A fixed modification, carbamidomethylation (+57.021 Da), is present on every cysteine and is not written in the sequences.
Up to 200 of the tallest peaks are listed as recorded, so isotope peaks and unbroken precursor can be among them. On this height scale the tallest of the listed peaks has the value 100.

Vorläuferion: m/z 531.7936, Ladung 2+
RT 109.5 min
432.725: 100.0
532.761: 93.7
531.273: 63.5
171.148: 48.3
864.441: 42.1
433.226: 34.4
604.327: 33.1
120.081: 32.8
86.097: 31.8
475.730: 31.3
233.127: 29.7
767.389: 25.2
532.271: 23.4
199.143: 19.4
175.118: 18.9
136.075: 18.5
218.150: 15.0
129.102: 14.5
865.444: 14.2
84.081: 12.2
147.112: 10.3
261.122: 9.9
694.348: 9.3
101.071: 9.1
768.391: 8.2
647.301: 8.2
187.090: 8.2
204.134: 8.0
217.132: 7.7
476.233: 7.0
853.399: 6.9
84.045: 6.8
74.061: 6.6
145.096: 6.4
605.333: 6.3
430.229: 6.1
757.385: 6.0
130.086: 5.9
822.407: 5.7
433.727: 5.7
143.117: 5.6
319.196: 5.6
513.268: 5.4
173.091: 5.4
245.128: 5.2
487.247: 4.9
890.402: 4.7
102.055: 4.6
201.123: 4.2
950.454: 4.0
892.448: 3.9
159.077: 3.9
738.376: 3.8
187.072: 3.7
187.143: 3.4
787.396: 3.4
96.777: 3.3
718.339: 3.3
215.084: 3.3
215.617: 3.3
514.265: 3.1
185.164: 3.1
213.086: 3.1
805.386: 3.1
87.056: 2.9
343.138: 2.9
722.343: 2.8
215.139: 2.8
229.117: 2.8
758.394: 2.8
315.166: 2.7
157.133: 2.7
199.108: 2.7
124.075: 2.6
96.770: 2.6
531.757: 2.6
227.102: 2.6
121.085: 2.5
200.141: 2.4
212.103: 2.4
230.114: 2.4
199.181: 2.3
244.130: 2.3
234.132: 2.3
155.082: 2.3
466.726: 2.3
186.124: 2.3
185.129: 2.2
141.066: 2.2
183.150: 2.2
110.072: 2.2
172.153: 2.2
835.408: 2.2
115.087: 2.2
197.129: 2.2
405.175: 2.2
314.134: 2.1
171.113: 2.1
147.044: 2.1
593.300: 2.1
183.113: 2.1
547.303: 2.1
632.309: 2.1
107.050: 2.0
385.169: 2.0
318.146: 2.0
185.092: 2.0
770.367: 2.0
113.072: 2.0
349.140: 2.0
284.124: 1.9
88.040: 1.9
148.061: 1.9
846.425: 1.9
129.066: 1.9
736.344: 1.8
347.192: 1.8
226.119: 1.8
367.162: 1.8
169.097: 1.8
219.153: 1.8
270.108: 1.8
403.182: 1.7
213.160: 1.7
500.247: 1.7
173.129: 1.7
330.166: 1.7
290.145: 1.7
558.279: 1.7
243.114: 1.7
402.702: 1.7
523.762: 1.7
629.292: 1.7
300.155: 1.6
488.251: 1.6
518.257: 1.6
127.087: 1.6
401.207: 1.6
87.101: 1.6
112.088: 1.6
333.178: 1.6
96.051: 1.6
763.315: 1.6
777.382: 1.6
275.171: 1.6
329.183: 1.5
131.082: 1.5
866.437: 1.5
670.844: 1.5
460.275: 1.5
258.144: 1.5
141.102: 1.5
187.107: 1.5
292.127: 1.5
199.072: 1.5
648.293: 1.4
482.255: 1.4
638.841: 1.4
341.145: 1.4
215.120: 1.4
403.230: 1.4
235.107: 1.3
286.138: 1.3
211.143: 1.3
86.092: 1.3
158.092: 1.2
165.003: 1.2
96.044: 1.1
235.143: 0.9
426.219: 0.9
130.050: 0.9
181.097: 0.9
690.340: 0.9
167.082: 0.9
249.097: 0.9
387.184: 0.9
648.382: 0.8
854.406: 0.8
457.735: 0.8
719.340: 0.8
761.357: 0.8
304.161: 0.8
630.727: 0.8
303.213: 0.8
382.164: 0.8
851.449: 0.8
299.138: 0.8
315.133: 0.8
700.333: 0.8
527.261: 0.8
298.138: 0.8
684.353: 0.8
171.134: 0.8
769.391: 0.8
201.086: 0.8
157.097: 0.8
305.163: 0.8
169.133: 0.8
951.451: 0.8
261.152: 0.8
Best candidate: VVPYGSLEAK (near certain)
Modified residues: none; Calculated mass: 1061.5757 Da; Error: -2.9 ppm; Backbone bonds with an ion: 9 of 9; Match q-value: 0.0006; Neutral mass: 1061.573 Da; Order taken from the database: none
Explained peaks: 432.725 (y8^2); 171.148 (a2); 864.441 (y8); 433.226 (y8^2 iso1); 604.327 (y6); 86.097 (Imm-L/I); 233.127 (internal PY-CO); 767.389 (y7); 199.143 (b2); 136.075 (Imm-Y); 218.150 (y2); 129.102 (y1-H2O); 865.444 (y8 iso1); 84.081 (Imm-K-NH3); 147.112 (y1); 261.122 (internal PY); 768.391 (y7 iso1); 647.301 (internal PYGSLE); 84.045 (Imm-E-H2O); 605.333 (y6 iso1); 130.086 (y1-NH3); 433.727 (y8^2 iso2); 173.091 (internal EA-CO); 102.055 (Imm-E); 201.123 (y2-NH3); 200.141 (y2-H2O); 234.132 (internal PY-CO iso1); 172.153 (a2 iso1); 197.129 (internal VP); 405.175 (internal PYGS); 547.303 (y5); 318.146 (internal PYG); 846.425 (y8-H2O); 347.192 (y3); 219.153 (y2 iso1); 330.166 (y3-NH3); 518.257 (internal PYGSL); 87.101 (Imm-L/I iso1); 329.183 (y3-H2O); 460.275 (y4); 258.144 (internal GSL); 482.255 (y9^2); 387.184 (internal GSLE); 769.391 (y7 iso2); 201.086 (internal EA); 169.133 (internal VP-CO)

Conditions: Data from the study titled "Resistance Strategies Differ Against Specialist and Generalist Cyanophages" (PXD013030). Experimental condition: organism: Synechococcus; treatment: cyanophage infection. Proteolysis was carried out with trypsin. Peptides were fragmented with HCD and the spectra were recorded on Q Exactive.